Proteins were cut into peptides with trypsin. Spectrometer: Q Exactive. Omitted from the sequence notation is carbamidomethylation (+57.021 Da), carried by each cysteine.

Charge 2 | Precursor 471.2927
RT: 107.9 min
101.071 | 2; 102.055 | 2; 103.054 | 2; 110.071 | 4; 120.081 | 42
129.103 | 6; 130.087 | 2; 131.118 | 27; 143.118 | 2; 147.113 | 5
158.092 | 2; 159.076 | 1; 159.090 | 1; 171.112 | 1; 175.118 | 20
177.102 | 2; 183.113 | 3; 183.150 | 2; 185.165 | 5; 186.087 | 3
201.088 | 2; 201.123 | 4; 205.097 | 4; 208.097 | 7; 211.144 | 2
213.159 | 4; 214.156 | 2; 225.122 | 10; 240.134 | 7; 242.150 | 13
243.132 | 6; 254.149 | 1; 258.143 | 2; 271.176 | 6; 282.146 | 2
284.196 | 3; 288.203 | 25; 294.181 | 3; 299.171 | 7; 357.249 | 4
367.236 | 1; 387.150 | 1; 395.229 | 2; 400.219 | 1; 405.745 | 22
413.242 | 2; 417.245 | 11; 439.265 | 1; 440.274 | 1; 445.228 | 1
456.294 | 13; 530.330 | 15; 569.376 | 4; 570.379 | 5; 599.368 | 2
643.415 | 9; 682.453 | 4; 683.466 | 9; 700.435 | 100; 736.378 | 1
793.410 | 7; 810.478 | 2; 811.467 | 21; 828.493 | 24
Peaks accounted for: y1 (175.118), y2 (288.203), y3 (417.245), y4 (530.330), y5 (643.415), y6 (700.435), y7 (828.493), b2 (242.150), b3 (299.171), y1-NH3 (158.092), y3-NH3 (400.219), y7-H2O (810.478), y7-NH3 (811.467), y7-H2O²⁺ (405.745), b2-NH3 (225.122), b3-NH3 (282.146), b4-NH3 (395.229), a2 (214.156), a3 (271.176), internal GL-CO (143.118), internal GL (171.112), internal QG (186.087), internal LE (243.132), internal GLL (284.196), internal GLLE (413.242), imm Q (101.071), imm E (102.055)
Assignment: IQGLLELR (0.99)
Modifications: none
Chemical formula: C42H76N12O12
Monoisotopic mass: 940.5706 Da
Bond coverage: 7 of 7
Stretches of unproven order: none